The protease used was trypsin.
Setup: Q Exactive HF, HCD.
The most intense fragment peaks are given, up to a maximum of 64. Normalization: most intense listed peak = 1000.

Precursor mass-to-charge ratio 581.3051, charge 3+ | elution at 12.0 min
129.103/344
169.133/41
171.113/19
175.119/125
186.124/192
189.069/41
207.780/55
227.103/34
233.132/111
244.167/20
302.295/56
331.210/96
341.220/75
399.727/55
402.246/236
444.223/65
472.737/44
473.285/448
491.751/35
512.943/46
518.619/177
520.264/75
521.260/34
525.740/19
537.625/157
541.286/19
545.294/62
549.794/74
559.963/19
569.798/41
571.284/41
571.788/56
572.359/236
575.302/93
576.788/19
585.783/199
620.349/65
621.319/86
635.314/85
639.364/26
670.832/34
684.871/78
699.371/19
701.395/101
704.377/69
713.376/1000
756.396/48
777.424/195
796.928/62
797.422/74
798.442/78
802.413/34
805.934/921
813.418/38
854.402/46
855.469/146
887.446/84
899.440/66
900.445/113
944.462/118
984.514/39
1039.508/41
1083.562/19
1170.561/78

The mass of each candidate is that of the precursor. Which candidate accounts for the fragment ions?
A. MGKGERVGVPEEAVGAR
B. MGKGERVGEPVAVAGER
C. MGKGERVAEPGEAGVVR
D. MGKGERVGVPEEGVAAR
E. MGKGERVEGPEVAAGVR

E.

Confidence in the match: 99%
Identified fragments:
- int. VA, 171.113
- y1, 175.119
- int. GK, 186.124
- b2, 189.069
- int. PE, 227.103
- y3, 331.210
- y8 2+, 399.727
- y4, 402.246
- b8 2+, 444.223
- b9 2+, 472.737
- y5, 473.285
- y15 3+, 518.619
- b10 2+, 521.260
- y16 3+, 537.625
- y6, 572.359
- parent-H2O 3+, 575.302
- b11 2+, 585.783
- y12 2+, 620.349
- b12 2+, 635.314
- b13 2+, 670.832
- y13 2+, 684.871
- y7, 701.395
- y14-H2O 2+, 704.377
- y14 2+, 713.376
- y15 2+, 777.424
- y16-H2O 2+, 796.928
- y16-NH3 2+, 797.422
- y8, 798.442
- y16 2+, 805.934
- y9, 855.469
- b8, 887.446
- b9, 944.462
- y10, 984.514
- b11, 1170.561